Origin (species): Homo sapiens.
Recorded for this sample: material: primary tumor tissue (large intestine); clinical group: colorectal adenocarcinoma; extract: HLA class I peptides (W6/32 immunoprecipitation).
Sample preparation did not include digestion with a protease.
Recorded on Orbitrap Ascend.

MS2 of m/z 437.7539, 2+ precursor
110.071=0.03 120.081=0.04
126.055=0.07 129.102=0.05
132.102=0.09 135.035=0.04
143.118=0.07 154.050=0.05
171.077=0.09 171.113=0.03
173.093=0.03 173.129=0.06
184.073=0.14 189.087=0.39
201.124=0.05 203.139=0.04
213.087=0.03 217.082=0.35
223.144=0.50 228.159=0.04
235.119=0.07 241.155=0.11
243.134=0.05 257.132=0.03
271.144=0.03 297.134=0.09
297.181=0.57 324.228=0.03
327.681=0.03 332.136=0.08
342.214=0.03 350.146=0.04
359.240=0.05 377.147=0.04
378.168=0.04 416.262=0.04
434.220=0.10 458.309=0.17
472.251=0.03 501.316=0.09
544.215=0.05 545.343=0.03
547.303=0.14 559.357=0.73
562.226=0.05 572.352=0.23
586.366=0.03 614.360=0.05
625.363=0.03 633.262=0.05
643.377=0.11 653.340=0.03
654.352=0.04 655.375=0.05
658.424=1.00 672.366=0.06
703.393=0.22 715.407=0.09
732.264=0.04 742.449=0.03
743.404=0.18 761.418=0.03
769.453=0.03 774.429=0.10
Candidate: SEVTVRAL (very strong)
Calculated mass: 873.4920 Da
Precursor mass error: +1.4 ppm
Explained intensity: 46%
Bond coverage: 6 of 7
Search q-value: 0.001
Protein match: Nicotinate phosphoribosyltransferase (NAPRT, Q6XQN6)
Protein's organism: Homo sapiens
Measured neutral mass: 873.493 Da
Assignments: y1 (132.10) | y2 (203.14) | y3 (359.24) | y4 (458.31) | y5 (559.36) | y6 (658.42) | b2 (217.08) | b6 (672.37) | b7 (743.40) | y3-NH3 (342.21) | y7-H2O (769.45) | b6-H2O (654.35) | b6-H2O 2+ (327.68) | a2 (189.09) | a7 (715.41) | int VT-CO (173.13) | int VT (201.12)
Likely interfering peptide: HPDPDAELQRM [z=3] - b2 (235.12) | b3 (350.15) | y3 (434.22) | y4 (547.30) | b5 (562.23) | b6 (633.26)